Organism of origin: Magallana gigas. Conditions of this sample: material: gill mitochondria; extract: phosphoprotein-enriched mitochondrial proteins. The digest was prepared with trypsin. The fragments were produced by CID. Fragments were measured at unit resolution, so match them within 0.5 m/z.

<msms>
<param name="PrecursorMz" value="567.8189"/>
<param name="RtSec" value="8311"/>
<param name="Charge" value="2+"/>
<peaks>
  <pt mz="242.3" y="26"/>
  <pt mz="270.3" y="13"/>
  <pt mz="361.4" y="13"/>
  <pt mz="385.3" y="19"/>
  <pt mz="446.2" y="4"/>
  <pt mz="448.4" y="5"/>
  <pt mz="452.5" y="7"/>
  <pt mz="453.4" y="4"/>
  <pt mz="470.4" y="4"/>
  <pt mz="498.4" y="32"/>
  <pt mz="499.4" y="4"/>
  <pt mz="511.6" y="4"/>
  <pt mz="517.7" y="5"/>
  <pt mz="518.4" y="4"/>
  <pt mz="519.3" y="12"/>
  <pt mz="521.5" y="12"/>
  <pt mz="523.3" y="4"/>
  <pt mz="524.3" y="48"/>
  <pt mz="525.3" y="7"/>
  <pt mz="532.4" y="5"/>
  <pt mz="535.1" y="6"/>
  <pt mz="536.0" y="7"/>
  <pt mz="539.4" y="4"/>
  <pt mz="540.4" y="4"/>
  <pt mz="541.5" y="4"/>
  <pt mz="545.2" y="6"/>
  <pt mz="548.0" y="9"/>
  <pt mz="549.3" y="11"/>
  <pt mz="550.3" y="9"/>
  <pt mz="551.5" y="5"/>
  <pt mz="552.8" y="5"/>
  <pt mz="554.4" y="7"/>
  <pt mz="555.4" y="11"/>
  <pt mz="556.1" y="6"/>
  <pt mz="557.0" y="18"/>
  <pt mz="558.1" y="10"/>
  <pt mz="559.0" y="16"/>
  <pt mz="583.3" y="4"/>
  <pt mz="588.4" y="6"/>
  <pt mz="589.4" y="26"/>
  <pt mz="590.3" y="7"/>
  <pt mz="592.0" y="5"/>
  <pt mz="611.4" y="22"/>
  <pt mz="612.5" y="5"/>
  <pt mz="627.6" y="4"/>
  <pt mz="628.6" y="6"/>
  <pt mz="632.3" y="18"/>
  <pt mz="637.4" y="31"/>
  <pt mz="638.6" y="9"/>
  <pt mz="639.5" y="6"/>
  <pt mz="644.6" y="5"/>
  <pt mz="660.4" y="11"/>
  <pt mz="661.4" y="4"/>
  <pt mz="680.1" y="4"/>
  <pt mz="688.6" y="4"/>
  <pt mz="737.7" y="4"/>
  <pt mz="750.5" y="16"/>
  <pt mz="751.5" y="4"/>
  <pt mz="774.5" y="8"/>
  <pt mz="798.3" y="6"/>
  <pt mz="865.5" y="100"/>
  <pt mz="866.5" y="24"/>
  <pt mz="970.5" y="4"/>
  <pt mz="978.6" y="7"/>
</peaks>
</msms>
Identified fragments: 361.4 [y(2) +WR] | 524.3 [y(3) +Y] | 637.4 [y(4) +I] | 750.5 [y(5) +L] | 865.5 [y(6) +D] | 978.6 [y(7) +L] | 270.3 [b(2) +[Carbamidomethyl]-VL] | 385.3 [b(3) +D] | 498.4 [b(4) +L] | 611.4 [b(5) +I] | 774.5 [b(6) +Y] | 242.3 [a(2)] | 470.4 [a(4)] | 559.0 [p-H2O^2] | 499.4 [b(4) isotope] | 525.3 [y(3) isotope] | 612.5 [b(5) isotope] | 751.5 [y(5) isotope] | 866.5 [y(6) isotope]
Call: [Carbamidomethyl]-VLDLIYWR
ID confidence: moderate